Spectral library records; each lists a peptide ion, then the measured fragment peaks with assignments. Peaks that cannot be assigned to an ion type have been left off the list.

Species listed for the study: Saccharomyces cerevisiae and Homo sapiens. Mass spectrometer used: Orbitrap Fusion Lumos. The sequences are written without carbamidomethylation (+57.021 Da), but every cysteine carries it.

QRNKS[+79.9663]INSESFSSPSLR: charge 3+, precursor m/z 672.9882
175.118 7 y1
207.113 6 internal SF-CO
235.107 4 internal SF
285.166 4 b2
355.208 10 b6-H3PO4++
399.209 5 b3
452.705 7 b7-NH3++
455.744 6 b8-H3PO4++
472.287 33 y4
496.220 4 b8-NH3++
510.276 6 b4-NH3
520.266 7 b9-H3PO4++
527.304 26 b4
542.295 4 y5-NH3
559.319 35 y5
560.253 4 b9-H2O++
560.745 4 b9-NH3++
563.784 6 b10-H3PO4++
564.286 6 b10-H3PO4++ 13C
569.259 4 b9++
604.261 5 b10-NH3++
637.316 5 b11-H3PO4++
640.328 60 precursor-H3PO4+++
646.350 90 y6
666.983 25 precursor-H2O+++
667.314 58 precursor-NH3+++
677.795 5 b11-NH3++
709.409 10 b6-H3PO4
793.418 60 y7
823.447 5 b7-H3PO4
880.451 100 y8
991.477 6 y9-H2O
1009.493 31 y9
1078.510 7 y10-H2O
1096.524 32 y10
1193.540 4 y11-NH3
1210.569 14 y11
1323.646 4 y12
ID confidence: secure

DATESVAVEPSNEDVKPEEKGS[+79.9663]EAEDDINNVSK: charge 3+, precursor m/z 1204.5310
159.076 9 a2
187.071 21 b2
213.087 10 internal TE-H2O
231.098 11 internal TE
234.145 18 y2
258.145 9 internal EK
270.109 26 b3-H2O
288.119 28 b3
300.120 11 internal TES-H2O
318.130 15 internal TES
399.152 42 b4-H2O
417.162 18 b4
447.257 10 y4
486.183 64 b5-H2O
504.194 31 b5
543.206 31 internal PSNED
561.300 24 y5
585.253 64 b6-H2O
603.263 24 b6
642.274 16 internal PSNEDV
656.289 56 b7-H2O
674.299 55 b7
674.383 32 y6
755.358 31 b8-H2O
773.368 23 b8
789.411 38 y7
884.401 20 b9-H2O
902.410 12 b9
904.429 17 y8
921.922 28 y17-H3PO4++
970.910 15 y17++
971.413 25 y17++ 13C
1033.479 10 y9
1084.494 16 y19++
1104.516 20 y10
1142.507 9 y31+++
1233.559 14 y11
1234.558 16 y11 13C
1306.602 82 y24-H3PO4++
1347.083 21 y24-NH3++
1355.592 42 y24++
1359.603 15 y13-H3PO4
1371.123 24 y25-H3PO4++
1411.110 24 y25-H2O++
1411.609 69 y25-NH3++
1420.119 13 y25++
1420.628 49 b27-H3PO4++
1421.148 100 b27-H3PO4++ 13C
1456.179 22 y27-H3PO4++
1496.659 14 y27-NH3++
1505.164 21 y27++
1842.838 18 y17-H3PO4
1843.836 31 y17-H3PO4 13C
1940.810 16 y17
1941.818 27 y17 13C
ID confidence: secure

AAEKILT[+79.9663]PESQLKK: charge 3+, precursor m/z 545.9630
143.081 25 b2
147.112 18 y1
216.098 8 internal SQ
415.242 30 y7++
456.759 21 y8-H3PO4++
513.302 100 b5
540.283 9 precursor-NH3+++
603.383 29 y5
633.890 12 y11-H3PO4++
698.412 33 y12-H3PO4++
698.914 33 y12-H3PO4++ 13C
709.423 17 b7-H3PO4
732.421 10 y6
733.933 28 y13-H3PO4++
829.477 30 y7
912.513 14 y8-H3PO4
1025.597 11 y9-H3PO4
ID confidence: secure